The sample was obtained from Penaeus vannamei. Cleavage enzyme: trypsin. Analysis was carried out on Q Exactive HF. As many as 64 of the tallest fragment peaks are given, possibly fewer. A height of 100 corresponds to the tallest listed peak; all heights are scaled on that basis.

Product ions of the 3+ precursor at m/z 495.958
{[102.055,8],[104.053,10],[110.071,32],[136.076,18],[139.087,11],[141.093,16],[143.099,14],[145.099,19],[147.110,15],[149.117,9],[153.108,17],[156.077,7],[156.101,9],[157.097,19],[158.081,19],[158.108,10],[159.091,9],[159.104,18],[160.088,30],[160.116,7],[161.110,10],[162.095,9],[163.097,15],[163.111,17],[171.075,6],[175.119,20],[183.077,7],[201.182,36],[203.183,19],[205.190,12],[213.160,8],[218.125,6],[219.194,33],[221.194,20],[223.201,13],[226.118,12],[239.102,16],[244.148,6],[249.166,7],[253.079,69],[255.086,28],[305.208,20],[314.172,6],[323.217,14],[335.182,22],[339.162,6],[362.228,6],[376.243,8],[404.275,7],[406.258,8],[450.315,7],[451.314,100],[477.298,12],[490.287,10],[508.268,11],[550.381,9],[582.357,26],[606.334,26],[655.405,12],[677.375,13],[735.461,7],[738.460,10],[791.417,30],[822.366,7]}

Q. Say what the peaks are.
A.
- 102.055: E immonium
- 104.053: M immonium
- 406.258: b1
- 451.314: y1
- 477.298: b2
- 490.287: precursor-NH3 3+
- 582.357: y2
- 606.334: b3
- 677.375: b4
- 791.417: b5

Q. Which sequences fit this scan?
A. (+304.21)-TAEANLMK(+304.21)
Confidence in the match: almost certain

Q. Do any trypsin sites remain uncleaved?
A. None.